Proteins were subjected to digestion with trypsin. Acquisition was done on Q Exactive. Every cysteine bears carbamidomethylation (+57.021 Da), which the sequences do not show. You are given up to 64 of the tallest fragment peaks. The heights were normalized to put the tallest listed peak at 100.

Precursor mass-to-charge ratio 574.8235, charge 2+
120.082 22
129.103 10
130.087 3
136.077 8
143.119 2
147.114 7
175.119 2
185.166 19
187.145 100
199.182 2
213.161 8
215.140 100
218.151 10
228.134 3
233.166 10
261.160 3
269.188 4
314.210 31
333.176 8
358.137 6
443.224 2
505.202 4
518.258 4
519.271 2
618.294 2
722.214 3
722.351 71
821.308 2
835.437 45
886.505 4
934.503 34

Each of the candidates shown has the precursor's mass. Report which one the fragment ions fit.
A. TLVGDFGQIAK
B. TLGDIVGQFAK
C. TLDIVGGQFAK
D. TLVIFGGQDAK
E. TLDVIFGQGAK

D; TLVIFGGQDAK.

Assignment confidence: high, 99%
Fragment assignments:
y1	147.114
y2	218.151
y3	333.176
y5	518.258
y7	722.351
y8	835.437
y9	934.503
b2	215.140
b3	314.210
y1-H2O	129.103
y1-NH3	130.087
y4-H2O	443.224
a2	187.145
int LV-CO	185.166
int LV	213.161
int IF-CO	233.166
int IF	261.160
int GGQD	358.137
immonium F	120.082